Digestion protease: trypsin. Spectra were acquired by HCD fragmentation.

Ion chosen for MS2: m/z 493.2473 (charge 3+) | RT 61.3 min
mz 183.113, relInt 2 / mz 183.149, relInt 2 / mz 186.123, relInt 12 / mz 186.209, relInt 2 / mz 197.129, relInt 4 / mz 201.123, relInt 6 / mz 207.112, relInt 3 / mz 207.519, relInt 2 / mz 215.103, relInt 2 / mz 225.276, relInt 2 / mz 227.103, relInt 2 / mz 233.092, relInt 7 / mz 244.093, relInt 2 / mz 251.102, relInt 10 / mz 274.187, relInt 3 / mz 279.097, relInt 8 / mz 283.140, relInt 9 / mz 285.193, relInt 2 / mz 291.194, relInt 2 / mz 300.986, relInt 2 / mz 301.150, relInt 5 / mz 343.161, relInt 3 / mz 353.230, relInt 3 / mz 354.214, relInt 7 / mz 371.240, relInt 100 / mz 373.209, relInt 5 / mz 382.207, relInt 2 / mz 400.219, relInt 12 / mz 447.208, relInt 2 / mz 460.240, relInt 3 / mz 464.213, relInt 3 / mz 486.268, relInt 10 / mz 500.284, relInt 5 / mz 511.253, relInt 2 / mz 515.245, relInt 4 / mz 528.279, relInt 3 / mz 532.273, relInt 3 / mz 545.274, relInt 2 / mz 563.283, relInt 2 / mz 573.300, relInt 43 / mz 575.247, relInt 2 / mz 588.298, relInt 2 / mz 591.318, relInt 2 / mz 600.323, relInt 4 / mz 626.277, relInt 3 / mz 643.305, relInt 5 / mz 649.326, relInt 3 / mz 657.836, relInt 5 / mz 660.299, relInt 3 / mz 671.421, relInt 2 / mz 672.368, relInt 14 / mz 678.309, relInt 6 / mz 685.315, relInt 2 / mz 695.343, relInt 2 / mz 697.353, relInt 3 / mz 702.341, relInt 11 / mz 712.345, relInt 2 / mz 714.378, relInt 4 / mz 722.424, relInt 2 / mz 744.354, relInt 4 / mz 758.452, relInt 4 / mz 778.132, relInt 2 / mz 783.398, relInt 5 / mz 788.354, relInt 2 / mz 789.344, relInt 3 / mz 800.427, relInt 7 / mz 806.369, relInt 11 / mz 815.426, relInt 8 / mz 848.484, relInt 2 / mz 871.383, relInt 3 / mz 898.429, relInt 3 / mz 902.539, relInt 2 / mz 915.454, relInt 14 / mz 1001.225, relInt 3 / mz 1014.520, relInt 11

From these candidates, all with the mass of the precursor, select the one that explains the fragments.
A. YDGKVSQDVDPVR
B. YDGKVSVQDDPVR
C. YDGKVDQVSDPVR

C (YDGKVDQVSDPVR).

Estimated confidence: very high, 99%
Peak identities: y3^2+ (186.123), int. PV (197.129), int. VD (215.103), int. DQ (244.093), a2 (251.102), y2 (274.187), b2 (279.097), int. GKV (285.193), int. DGK (301.150), int. VDQ (343.161), y3-H2O (353.230), y3-NH3 (354.214), y3 (371.240), int. DGKV (400.219), b4 (464.213), y4 (486.268), b5-H2O (545.274), b5 (563.283), y5 (573.300), y11-H2O^2+ (591.318), y11^2+ (600.323), b12-H2O^2+ (643.305), y12-NH3^2+ (649.326), y12^2+ (657.836), b6-H2O (660.299), y6 (672.368), b6 (678.309), y7-NH3 (783.398), b7-H2O (788.354), b7-NH3 (789.344), y7 (800.427), b7 (806.369), y8-NH3 (898.429), y8 (915.454), y9 (1014.520)